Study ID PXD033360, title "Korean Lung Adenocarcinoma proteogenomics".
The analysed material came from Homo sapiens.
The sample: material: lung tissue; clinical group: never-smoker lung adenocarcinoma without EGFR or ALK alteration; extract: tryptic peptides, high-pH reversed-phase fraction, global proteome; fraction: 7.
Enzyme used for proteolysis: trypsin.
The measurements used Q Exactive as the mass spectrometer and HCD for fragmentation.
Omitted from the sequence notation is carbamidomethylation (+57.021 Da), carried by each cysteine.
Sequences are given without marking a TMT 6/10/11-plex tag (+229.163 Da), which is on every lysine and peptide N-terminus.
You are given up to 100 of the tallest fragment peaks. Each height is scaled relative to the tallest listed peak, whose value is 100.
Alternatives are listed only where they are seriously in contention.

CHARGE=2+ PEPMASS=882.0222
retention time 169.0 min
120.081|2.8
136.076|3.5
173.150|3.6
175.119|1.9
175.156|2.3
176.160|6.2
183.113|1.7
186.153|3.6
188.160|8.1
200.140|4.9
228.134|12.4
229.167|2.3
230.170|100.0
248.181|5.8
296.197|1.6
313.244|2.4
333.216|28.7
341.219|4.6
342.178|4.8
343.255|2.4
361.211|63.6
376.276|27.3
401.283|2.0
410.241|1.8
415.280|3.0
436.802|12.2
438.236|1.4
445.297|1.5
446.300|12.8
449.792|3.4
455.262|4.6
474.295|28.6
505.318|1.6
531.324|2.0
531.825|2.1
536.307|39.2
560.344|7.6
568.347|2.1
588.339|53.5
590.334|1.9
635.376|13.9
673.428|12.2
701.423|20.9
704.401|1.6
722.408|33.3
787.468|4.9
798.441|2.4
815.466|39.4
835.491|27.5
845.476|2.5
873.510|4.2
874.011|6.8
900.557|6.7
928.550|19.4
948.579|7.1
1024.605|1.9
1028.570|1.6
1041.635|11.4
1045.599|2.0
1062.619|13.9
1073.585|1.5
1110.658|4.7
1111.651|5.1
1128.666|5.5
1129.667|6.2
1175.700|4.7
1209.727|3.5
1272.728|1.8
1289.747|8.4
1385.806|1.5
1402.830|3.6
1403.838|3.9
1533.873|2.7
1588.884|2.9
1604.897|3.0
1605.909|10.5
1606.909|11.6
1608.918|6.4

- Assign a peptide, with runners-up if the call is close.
  * MININILSVCK: 99%

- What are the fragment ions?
  376.276: y1 | 536.307: y2 | 635.376: y3 | 722.408: y4 | 835.491: y5 | 948.579: y6 | 1062.619: y7 | 1175.700: y8 | 1289.747: y9 | 1402.830: y10 | 361.211: b1 | 474.295: b2 | 588.339: b3 | 701.423: b4 | 815.466: b5 | 928.550: b6 | 1041.635: b7 | 1128.666: b8 | 704.401: y4-H2O | 1045.599: y7-NH3 | 1272.728: y9-NH3 | 1385.806: y10-NH3 | 798.441: b5-NH3 | 1024.605: b7-NH3 | 1110.658: b8-H2O | 1209.727: b9-H2O | 333.216: a1 | 446.300: a2 | 560.344: a3 | 673.428: a4 | 787.468: a5 | 900.557: a6 | 873.510: p-NH3²⁺ | 200.140: int(IN-CO) | 228.134: int(IN) | 341.219: int(INI) | 342.178: int(NIN) | 455.262: int(ININ) | 230.170: cleaved tag | 874.011: p-NH3²⁺ isotope | 1129.667: b8 isotope | 1403.838: y10 isotope